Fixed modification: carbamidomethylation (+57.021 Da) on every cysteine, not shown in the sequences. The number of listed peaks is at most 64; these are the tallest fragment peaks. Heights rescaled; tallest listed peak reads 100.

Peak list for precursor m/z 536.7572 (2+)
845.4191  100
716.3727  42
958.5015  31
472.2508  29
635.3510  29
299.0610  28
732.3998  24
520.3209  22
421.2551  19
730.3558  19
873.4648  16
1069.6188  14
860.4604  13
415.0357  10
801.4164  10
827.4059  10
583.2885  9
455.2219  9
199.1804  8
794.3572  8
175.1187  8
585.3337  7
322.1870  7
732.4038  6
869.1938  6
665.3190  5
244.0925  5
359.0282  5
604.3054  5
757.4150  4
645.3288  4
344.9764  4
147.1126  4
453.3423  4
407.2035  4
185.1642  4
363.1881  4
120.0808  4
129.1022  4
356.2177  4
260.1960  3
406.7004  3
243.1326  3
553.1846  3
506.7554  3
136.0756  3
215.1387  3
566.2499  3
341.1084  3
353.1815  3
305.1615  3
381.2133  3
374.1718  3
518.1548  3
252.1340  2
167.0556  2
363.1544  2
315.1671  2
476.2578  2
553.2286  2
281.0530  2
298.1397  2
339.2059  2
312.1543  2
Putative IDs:
#1 (-17.03)-QDNPDVVFR: near certain, 99%
Modifications: cyclisation to pyroglutamate on the N-terminus
Elemental formula: C47H69N13O16
Theoretical neutral mass: 1071.4985 Da
Precursor error: +1.2 ppm
Bond coverage: 6 of 8
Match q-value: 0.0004
Residues the ladder does not order: Q1-N3
Annotated peaks: 635.3510 [y(5)], 520.3209 [y(4)], 421.2551 [y(3)], 175.1187 [y(1)], 322.1870 [y(2)], 732.4038 [y(6)], 120.0808 [Imm-F], 553.1846 [b(5)], 341.1084 [b(3)], 305.1615 [y(2)-NH3]

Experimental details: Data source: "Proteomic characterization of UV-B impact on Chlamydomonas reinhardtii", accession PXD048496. The origin of the sample is Chlamydomonas reinhardtii. Recorded for this sample: material: cells, membrane-enriched pellet; treatment: UV-B; time: 16 h; medium: High Salt Medium. Proteolysis was carried out with trypsin. Mass spectrometer used: Q Exactive HF.